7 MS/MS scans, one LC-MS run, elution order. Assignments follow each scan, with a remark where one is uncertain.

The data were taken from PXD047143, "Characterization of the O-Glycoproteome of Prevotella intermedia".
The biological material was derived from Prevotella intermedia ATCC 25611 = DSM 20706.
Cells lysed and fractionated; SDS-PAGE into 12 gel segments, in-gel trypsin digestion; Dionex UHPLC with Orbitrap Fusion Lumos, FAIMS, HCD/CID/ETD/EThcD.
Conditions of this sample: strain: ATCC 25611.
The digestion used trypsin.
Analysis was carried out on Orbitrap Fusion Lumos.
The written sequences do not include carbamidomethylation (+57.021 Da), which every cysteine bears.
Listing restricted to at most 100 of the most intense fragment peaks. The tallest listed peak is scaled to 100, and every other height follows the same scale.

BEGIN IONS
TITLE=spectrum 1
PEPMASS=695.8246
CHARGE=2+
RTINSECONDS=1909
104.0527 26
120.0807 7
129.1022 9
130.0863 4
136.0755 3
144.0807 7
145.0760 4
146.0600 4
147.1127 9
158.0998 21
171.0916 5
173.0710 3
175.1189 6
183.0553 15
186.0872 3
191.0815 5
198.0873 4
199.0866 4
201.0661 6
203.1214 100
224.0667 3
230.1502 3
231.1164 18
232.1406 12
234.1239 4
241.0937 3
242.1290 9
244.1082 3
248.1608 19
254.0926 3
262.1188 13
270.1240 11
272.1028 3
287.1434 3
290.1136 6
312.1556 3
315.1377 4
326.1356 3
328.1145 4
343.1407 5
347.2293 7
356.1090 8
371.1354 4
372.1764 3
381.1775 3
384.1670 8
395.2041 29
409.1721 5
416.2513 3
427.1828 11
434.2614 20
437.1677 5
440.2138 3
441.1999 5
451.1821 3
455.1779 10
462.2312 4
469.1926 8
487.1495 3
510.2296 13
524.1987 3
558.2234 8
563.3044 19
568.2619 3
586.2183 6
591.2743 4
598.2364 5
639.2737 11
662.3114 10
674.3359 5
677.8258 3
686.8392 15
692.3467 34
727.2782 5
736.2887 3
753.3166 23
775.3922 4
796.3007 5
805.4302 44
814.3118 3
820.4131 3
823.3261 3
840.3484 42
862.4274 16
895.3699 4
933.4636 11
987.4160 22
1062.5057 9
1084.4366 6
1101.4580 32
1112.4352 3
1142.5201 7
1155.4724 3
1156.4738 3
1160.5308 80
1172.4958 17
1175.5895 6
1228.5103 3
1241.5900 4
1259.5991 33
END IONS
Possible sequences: {"MVN[-17.0265]EELEESVTK": "likely"}
Observed mass: 1389.635 Da
Identified fragments:
ion	m/z
y1+	147.1127
y2+	248.1608
y3+	347.2293
y4+	434.2614
y5+	563.3044
y6+	692.3467
y7+	805.4302
y10+	1160.5308
y11+	1259.5991
b2+	231.1164
b5+	586.2183
y1-H2O+	129.1022
y1-NH3+	130.0863
y2-H2O+	230.1502
y4-H2O+	416.2513
y6-H2O+	674.3359
y10-H2O+	1142.5201
y11-H2O+	1241.5900
a2+	203.1214
a5+	558.2234
int. VN[-17.0265]E	326.1356
int. N[-17.0265]EE	356.1090
int. EEL	372.1764
int. VN[-17.0265]EE	455.1779
int. N[-17.0265]EEL	469.1926
imm(M)	104.0527

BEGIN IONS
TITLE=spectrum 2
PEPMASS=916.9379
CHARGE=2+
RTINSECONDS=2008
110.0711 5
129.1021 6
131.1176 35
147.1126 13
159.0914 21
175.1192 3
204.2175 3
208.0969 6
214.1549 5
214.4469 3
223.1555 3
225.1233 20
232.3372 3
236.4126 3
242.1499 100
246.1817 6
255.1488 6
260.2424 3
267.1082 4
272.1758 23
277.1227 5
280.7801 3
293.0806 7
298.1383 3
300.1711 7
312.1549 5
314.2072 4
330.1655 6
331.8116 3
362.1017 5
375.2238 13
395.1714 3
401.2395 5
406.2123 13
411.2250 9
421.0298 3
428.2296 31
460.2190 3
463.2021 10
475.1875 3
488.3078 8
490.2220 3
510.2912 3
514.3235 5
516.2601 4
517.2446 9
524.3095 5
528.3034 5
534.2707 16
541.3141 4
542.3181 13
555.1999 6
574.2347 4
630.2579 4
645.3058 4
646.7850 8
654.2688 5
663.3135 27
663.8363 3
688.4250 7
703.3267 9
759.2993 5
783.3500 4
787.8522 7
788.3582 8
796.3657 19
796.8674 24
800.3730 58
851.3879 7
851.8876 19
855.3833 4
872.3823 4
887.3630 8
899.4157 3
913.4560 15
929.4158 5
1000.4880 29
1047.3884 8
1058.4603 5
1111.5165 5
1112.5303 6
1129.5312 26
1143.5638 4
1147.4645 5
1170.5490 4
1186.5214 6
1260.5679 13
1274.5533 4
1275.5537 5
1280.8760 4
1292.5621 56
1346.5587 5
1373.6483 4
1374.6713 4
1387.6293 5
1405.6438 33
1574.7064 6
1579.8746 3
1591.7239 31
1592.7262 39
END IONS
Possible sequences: {"LQWIM[+31.9898]ESIHEQCVK": "probable"}
Monoisotopic mass: 1831.8597 Da; Observed mass: 1831.861 Da
Identified fragments:
ion	m/z
y1+	147.1126
y2+	246.1817
y3+	406.2123
y4+	534.2707
y5+	663.3135
y6+	800.3730
y7+	913.4560
y8+	1000.4880
y9+	1129.5312
y10+	1292.5621
y10++	646.7850
y11+	1405.6438
y11++	703.3267
y12+	1591.7239
y12++	796.3657
b2+	242.1499
b3+	428.2296
b4+	541.3141
y1-H2O+	129.1021
y4-H2O+	516.2601
y4-NH3+	517.2446
y5-H2O+	645.3058
y6-NH3+	783.3500
y9-H2O+	1111.5165
y10-H2O+	1274.5533
y11-H2O+	1387.6293
y12-NH3+	1574.7064
y12-NH3++	787.8522
y13-H2O++	851.3879
y13-NH3++	851.8876
b2-NH3+	225.1233
a2+	214.1549
int. HE	267.1082
int. WI-CO	272.1758
int. IM[+31.9898]	277.1227
int. M[+31.9898]E	293.0806
int. WI	300.1711
int. ESI-H2O	312.1549
int. ESI	330.1655
int. WIM[+31.9898]	463.2021
int. HEQC	555.1999
imm(H)	110.0711
imm(W)	159.0914
y12-NH3++ iso1	788.3582
y12++ iso1	796.8674
y10-H2O+ iso1	1275.5537
y12+ iso1	1592.7262

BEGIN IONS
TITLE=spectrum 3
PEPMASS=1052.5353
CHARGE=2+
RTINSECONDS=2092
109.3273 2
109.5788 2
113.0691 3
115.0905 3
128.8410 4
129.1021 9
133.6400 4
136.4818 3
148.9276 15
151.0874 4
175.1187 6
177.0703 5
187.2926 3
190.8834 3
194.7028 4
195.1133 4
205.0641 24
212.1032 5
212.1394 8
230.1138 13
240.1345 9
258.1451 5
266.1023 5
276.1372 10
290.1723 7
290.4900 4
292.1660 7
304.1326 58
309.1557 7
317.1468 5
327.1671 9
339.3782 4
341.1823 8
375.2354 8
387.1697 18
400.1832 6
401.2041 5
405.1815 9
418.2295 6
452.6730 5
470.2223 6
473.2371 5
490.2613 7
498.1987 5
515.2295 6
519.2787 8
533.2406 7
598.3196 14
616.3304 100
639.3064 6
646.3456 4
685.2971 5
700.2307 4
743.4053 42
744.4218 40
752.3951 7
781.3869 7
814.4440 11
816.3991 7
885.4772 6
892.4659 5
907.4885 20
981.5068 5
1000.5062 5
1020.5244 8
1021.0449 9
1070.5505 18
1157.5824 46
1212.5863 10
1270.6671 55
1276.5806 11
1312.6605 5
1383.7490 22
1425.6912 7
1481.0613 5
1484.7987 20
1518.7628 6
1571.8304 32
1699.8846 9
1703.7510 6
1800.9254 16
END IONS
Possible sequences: {"M[+15.9949]GVTQSTILSYYKPTQE[+14.0157]K": "probable"}
Monoisotopic mass: 2103.0558 Da; Observed mass: 2103.056 Da
Identified fragments:
ion	m/z
y2+	290.1723
y3+	418.2295
y4+	519.2787
y5+	616.3304
y6+	744.4218
y7+	907.4885
y8+	1070.5505
y9+	1157.5824
y10+	1270.6671
y11+	1383.7490
y12+	1484.7987
y13+	1571.8304
y14+	1699.8846
y15+	1800.9254
b2+	205.0641
b3+	304.1326
b4+	405.1815
b5+	533.2406
y1-H2O+	129.1021
y3-NH3+	401.2041
y5-H2O+	598.3196
y15-NH3++	892.4659
b3-CH4SO+	240.1345
b4-CH4SO+	341.1823
b4-H2O+	387.1697
b5-H2O+	515.2295
b8-H2O+	816.3991
a2+	177.0703
a3+	276.1372
int. TQ-H2O	212.1032
int. TQ	230.1138
int. GVT	258.1451
int. YK	292.1660
int. PTQ-H2O	309.1557
int. TQS	317.1468
int. PTQ	327.1671
int. PTQE[+14.0157]	470.2223

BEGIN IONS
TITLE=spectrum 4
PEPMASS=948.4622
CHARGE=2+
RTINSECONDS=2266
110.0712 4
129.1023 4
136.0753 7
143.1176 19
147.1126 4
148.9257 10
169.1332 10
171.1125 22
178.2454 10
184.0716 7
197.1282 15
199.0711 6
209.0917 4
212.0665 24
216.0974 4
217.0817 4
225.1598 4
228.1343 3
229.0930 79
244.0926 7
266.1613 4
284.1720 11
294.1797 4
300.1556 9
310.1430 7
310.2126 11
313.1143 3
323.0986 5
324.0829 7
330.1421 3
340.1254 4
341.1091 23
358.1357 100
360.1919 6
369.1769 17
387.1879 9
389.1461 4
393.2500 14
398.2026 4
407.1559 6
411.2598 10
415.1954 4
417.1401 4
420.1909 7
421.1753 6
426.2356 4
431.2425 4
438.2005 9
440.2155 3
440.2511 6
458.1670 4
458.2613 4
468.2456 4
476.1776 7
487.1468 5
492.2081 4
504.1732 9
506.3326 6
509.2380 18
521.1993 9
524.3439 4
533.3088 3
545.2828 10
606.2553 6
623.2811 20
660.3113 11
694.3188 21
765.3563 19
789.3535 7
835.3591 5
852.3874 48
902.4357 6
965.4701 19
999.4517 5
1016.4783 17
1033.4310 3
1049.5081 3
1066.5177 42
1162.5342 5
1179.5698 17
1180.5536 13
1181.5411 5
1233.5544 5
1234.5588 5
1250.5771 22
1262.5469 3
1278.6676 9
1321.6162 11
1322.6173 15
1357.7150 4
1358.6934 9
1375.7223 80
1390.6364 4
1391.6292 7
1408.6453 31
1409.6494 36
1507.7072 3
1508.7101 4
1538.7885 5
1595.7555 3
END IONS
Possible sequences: {"NNEYPVITISAANAQM[+31.9898]K": "probable"}
Monoisotopic mass: 1894.9095 Da; Observed mass: 1894.910 Da
Identified fragments:
ion	m/z
y1+	147.1126
y2+	310.1430
y3+	438.2005
y4+	509.2380
y5+	623.2811
y6+	694.3188
y7+	765.3563
y8+	852.3874
y9+	965.4701
y10+	1066.5177
y12+	1278.6676
y13+	1375.7223
y14+	1538.7885
b2+	229.0930
b3+	358.1357
b4+	521.1993
y1-H2O+	129.1023
y3-H2O+	420.1909
y3-NH3+	421.1753
y4-NH3+	492.2081
y5-NH3+	606.2553
y8-NH3+	835.3591
y13-H2O+	1357.7150
y13-NH3+	1358.6934
b2-NH3+	212.0665
b3-H2O+	340.1254
b3-NH3+	341.1091
b4-NH3+	504.1732
a3+	330.1421
int. PV-CO	169.1332
int. PV	197.1282
int. NE-CO	216.0974
int. NE	244.0926
int. PVI	310.2126
int. YPV	360.1919
int. NEY-H2O	389.1461
int. NEY	407.1559
int. PVIT	411.2598
int. PVITI	524.3439
imm(Y)	136.0753

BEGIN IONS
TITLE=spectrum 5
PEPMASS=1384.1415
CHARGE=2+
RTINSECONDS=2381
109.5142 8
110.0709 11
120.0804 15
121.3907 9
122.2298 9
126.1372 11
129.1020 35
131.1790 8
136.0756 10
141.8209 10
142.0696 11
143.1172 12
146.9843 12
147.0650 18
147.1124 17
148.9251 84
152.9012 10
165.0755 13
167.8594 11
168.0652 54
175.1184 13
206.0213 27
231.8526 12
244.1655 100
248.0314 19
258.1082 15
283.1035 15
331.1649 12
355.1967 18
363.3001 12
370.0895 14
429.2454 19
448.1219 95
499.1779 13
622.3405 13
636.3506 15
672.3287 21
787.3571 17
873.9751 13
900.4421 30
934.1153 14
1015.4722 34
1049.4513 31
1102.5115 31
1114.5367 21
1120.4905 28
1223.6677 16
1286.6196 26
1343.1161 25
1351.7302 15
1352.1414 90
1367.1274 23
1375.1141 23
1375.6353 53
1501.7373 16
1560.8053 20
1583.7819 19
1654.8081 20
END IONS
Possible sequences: {"ISTFDSGSTH[+15.9949]AM[+15.9949]TLTAVDLDENGQPK": "unlikely"}
Observed mass: 2766.268 Da
Identified fragments:
ion	m/z
y1+	147.1124
y2+	244.1655
y4+	429.2454
y6+	672.3287
y7+	787.3571
y8+	900.4421
y9+	1015.4722
y10+	1114.5367
y12+	1286.6196
y21++	1102.5115
b10+	1049.4513
b11+	1120.4905
y1-H2O+	129.1020
y3-NH3+	355.1967
y15-CH4SO+	1583.7819
parent-CH4SO++	1352.1414
parent-NH3++	1375.6353
imm(H)	110.0709
imm(F)	120.0804

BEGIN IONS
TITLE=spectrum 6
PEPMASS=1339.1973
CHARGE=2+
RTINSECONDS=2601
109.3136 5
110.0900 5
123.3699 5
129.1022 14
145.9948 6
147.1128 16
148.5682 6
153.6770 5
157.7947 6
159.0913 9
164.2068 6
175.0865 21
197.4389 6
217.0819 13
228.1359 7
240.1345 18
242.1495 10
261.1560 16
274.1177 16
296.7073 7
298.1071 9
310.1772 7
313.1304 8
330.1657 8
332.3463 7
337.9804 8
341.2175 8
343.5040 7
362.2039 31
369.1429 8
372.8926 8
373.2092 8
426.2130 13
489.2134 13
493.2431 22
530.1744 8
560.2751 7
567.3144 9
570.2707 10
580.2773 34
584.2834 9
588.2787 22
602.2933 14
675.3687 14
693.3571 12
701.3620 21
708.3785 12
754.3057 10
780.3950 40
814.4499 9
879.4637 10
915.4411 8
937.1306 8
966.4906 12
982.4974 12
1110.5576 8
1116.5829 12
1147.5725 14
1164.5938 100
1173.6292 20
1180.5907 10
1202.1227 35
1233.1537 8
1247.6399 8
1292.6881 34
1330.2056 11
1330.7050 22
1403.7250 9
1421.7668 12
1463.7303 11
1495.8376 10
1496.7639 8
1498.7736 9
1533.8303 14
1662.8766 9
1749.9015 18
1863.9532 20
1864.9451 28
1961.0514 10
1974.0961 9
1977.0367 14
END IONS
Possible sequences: {"VSAW[+15.9949]AGIINSELQKPTSVSLSMTNK": "likely"}
Observed mass: 2676.380 Da
Identified fragments:
ion	m/z
y1+	147.1128
y2+	261.1560
y3+	362.2039
y4+	493.2431
y5+	580.2773
y6+	693.3571
y7+	780.3950
y8+	879.4637
y9+	966.4906
y11+	1164.5938
y12+	1292.6881
y14+	1533.8303
y15+	1662.8766
y16+	1749.9015
y17+	1863.9532
y18+	1977.0367
b6+	588.2787
b7+	701.3620
b8+	814.4499
y1-H2O+	129.1022
y11-NH3+	1147.5725
y13-NH3+	1403.7250
y22-NH3++	1202.1227
b3-H2O+	240.1345
b6-H2O+	570.2707
b14-NH3+	1496.7639
int. SE	217.0819
int. IN	228.1359
int. LQ	242.1495
int. AW[+15.9949]	274.1177
int. SEL	330.1657
int. IIN	341.2175
imm(W)	159.0913
y17+ iso1	1864.9451

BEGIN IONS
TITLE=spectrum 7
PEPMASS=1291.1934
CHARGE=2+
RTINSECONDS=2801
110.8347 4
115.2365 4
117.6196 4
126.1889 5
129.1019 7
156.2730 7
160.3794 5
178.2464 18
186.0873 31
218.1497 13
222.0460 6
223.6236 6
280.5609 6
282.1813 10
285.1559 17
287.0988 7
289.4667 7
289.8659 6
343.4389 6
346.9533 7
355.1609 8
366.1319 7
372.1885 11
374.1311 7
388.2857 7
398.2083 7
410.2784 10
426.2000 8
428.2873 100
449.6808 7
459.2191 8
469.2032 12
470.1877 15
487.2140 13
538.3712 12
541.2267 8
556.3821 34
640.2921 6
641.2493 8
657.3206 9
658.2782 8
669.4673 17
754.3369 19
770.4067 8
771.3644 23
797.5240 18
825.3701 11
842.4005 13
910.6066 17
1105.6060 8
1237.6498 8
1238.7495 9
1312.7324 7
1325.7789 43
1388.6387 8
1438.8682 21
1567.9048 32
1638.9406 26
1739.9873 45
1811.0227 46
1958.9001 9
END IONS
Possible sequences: {"ANVSN[+0.9840]GNIATAEISNDVLQLKPLAK": "confident"}
Monoisotopic mass: 2580.3759 Da; Observed mass: 2580.372 Da
Identified fragments:
ion	m/z
y2+	218.1497
y4+	428.2873
y5+	556.3821
y6+	669.4673
y7+	797.5240
y8+	910.6066
y11+	1238.7495
y12+	1325.7789
y13+	1438.8682
y14+	1567.9048
y15+	1638.9406
y16+	1739.9873
y17+	1811.0227
y21++	1105.6060
b2+	186.0873
b3+	285.1559
b4+	372.1885
b5+	487.2140
b7+	658.2782
b8+	771.3644
b9+	842.4005
y1-H2O+	129.1019
y4-H2O+	410.2784
b4-NH3+	355.1609
b5-H2O+	469.2032
b5-NH3+	470.1877
b7-NH3+	641.2493
b8-NH3+	754.3369
b9-NH3+	825.3701
a5+	459.2191
int. PLA	282.1813
int. N[+0.9840]GN	287.0988
int. SN[+0.9840]GN	374.1311